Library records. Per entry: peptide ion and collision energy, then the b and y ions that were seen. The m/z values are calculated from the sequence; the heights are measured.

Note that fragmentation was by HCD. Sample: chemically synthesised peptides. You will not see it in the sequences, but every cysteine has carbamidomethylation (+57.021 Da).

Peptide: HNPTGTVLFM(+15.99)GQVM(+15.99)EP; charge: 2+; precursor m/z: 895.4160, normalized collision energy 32
```
116.071 0.404 (y1)
252.109 1.000 (b2)
392.149 0.372 (y3)
410.719 0.104 (b8²⁺)
484.253 0.144 (b9²⁺)
491.217 0.095 (y4)
557.771 0.208 (b10²⁺)
586.282 0.101 (b11²⁺)
608.279 0.139 (b6)
699.845 0.203 (b13²⁺)
707.347 0.383 (b7)
820.431 0.854 (b8)
967.500 0.642 (b9)
1114.535 0.261 (b10)
1299.615 0.417 (b12)
1398.683 0.249 (b13)
```

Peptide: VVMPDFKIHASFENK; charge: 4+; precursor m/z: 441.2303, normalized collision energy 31
```
131.081 0.008 (y2²⁺)
147.113 0.118 (y1)
199.144 0.259 (b2)
261.156 0.319 (y2)
330.185 0.022 (b3)
390.198 0.055 (y3)
407.552 0.101 (y10³⁺)
409.217 0.010 (b7²⁺)
409.218 0.010 (b11³⁺)
416.701 0.075 (y7²⁺)
445.895 0.014 (y11³⁺)
473.243 0.070 (y8²⁺)
478.245 0.806 (y12³⁺)
521.926 0.053 (y13³⁺)
539.269 0.009 (b14³⁺)
610.825 0.384 (y10²⁺)
624.299 0.201 (y5)
668.338 0.297 (y11²⁺)
695.336 0.262 (y6)
716.865 1.000 (y12²⁺)
782.385 0.025 (y13²⁺)
832.395 0.295 (y7)
945.479 0.183 (y8)
1073.574 0.046 (y9)
1220.642 0.021 (y10)
1335.669 0.014 (y11)
```

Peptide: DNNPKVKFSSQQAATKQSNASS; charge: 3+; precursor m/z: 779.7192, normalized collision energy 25
```
106.050 0.092 (y1)
193.082 0.636 (y2)
230.077 0.862 (b2)
264.119 0.110 (y3)
344.120 0.303 (b3)
623.315 0.267 (b11²⁺)
668.336 0.308 (b6)
687.344 0.687 (b12²⁺)
721.348 0.404 (y7)
722.863 0.761 (b13²⁺)
758.381 0.888 (b14²⁺)
771.363 0.614 (y15²⁺)
808.905 0.551 (b15²⁺)
822.395 0.555 (y8)
872.952 0.227 (b16²⁺)
884.945 0.209 (y17²⁺)
893.432 0.859 (y9)
936.982 0.506 (b17²⁺)
964.469 0.756 (y10)
980.498 0.423 (b18²⁺)
997.519 1.000 (y19²⁺)
1030.532 0.175 (b9)
1037.519 0.304 (b19²⁺)
1054.540 0.173 (y20²⁺)
1073.038 0.540 (b20²⁺)
1092.528 0.150 (y11)
```

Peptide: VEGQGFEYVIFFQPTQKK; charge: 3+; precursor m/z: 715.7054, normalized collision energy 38
```
147.113 0.107 (y1)
229.118 0.453 (b2)
275.208 0.118 (y2)
286.140 0.085 (b3)
403.266 0.066 (y3)
414.198 0.024 (b4)
504.314 0.071 (y4)
512.285 0.042 (y8²⁺)
568.827 0.023 (y9²⁺)
601.367 1.000 (y5)
729.425 0.039 (y6)
747.331 0.061 (b7)
876.494 0.262 (y7)
910.394 0.065 (b8)
1009.463 0.025 (b9)
1023.562 0.404 (y8)
1136.646 0.352 (y9)
1235.715 0.165 (y10)
1398.778 0.111 (y11)
1527.821 0.034 (y12)
```

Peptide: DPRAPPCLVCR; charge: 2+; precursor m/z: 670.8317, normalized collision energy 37
```
175.119 0.051 (y1)
335.150 0.008 (y2)
369.188 0.002 (b3)
402.696 0.011 (y6²⁺)
434.218 0.005 (y3)
440.225 0.004 (b4)
451.223 0.060 (y7²⁺)
547.302 0.006 (y4)
564.792 0.016 (y9²⁺)
613.318 1.000 (y10²⁺)
707.333 0.006 (y5)
804.385 0.041 (y6)
901.438 0.120 (y7)
972.475 0.101 (y8)
1006.514 0.002 (b9)
```

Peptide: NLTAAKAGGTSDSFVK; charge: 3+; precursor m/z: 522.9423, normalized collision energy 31
```
147.113 0.203 (y1)
197.128 0.011 (y3²⁺)
228.134 0.313 (b2)
246.181 0.132 (y2)
329.182 0.051 (b3)
393.250 0.044 (y3)
480.282 0.235 (y4)
548.785 0.332 (y11²⁺)
584.304 0.331 (y12²⁺)
595.309 0.080 (y5)
619.822 0.385 (y13²⁺)
670.346 1.000 (y14²⁺)
682.341 0.139 (y6)
726.888 0.045 (y15²⁺)
783.388 0.060 (y7)
840.410 0.107 (y8)
897.431 0.550 (y9)
968.468 0.714 (y10)
1096.563 0.081 (y11)
1167.600 0.039 (y12)
```

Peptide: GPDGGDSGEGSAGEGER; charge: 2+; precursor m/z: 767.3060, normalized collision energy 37
```
155.081 0.584 (b2)
175.119 0.683 (y1)
270.108 0.562 (b3)
361.183 0.349 (y3)
384.151 0.271 (b5)
547.247 0.472 (y5)
618.284 0.337 (y6)
762.338 0.791 (y8)
948.402 0.710 (y10)
1035.434 1.000 (y11)
1264.504 0.612 (y14)
```

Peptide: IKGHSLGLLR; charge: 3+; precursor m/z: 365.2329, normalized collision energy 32
```
175.119 0.483 (y1)
218.637 0.038 (b4²⁺)
242.186 0.022 (b2)
262.153 0.028 (b5²⁺)
288.203 0.168 (y2)
299.208 0.094 (b3)
398.245 0.373 (y7²⁺)
401.287 0.096 (y3)
426.756 0.138 (y8²⁺)
436.267 0.052 (b4)
458.309 1.000 (y4)
490.804 0.331 (y9²⁺)
523.299 0.063 (b5)
571.393 0.447 (y5)
658.425 0.940 (y6)
693.404 0.036 (b7)
795.484 0.097 (y7)
806.488 0.013 (b8)
852.505 0.224 (y8)
```

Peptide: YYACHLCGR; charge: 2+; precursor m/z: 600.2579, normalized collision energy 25
```
175.119 0.075 (y1)
232.140 0.095 (y2)
327.134 0.385 (b2)
392.171 0.179 (y3)
398.171 0.138 (b3)
401.676 0.222 (y6²⁺)
437.195 1.000 (y7²⁺)
505.255 0.445 (y4)
518.726 0.476 (y8²⁺)
642.314 0.522 (y5)
695.261 0.132 (b5)
802.345 0.505 (y6)
808.345 0.138 (b6)
873.382 0.865 (y7)
968.375 0.046 (b7)
```

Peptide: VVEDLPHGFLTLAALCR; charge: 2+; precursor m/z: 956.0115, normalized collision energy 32
```
175.119 0.099 (y1)
199.144 0.354 (b2)
328.187 0.113 (b3)
335.150 0.051 (y2)
443.214 0.434 (b4)
448.234 0.063 (y3)
519.271 0.100 (y4)
556.298 0.086 (b5)
590.308 0.142 (y5)
604.819 0.013 (b11²⁺)
629.840 0.310 (y11²⁺)
653.350 0.052 (b6)
661.361 0.021 (b12²⁺)
678.366 0.425 (y12²⁺)
703.392 0.111 (y6)
734.908 0.109 (y13²⁺)
790.409 0.079 (b7)
792.422 0.082 (y14²⁺)
804.440 0.210 (y7)
847.431 0.060 (b8)
856.943 0.116 (y15²⁺)
906.477 0.054 (y16²⁺)
917.524 0.249 (y8)
994.499 0.068 (b9)
1064.592 0.184 (y9)
1107.583 0.034 (b10)
1121.614 0.717 (y10)
1208.631 0.014 (b11)
1258.672 0.260 (y11)
1321.715 0.021 (b12)
1355.725 1.000 (y12)
1392.752 0.024 (b13)
1463.789 0.021 (b14)
1468.809 0.034 (y13)
1583.836 0.028 (y14)
1712.879 0.029 (y15)
```

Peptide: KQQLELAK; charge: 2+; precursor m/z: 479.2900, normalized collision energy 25
```
147.113 0.634 (y1)
218.150 0.177 (y2)
331.234 0.207 (y3)
406.237 0.076 (b7²⁺)
415.243 0.065 (y7²⁺)
460.277 0.064 (y4)
573.361 0.067 (y5)
627.346 0.174 (b5)
701.419 0.696 (y6)
740.430 0.203 (b6)
811.467 0.469 (b7)
829.478 1.000 (y7)
```

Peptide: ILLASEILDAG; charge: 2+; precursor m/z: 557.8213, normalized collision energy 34
```
147.076 0.805 (y2)
227.175 1.000 (b2)
262.103 0.220 (y3)
340.259 0.432 (b3)
375.187 0.062 (y4)
411.297 0.211 (b4)
498.329 0.062 (b5)
627.371 0.965 (b6)
740.455 0.378 (b7)
```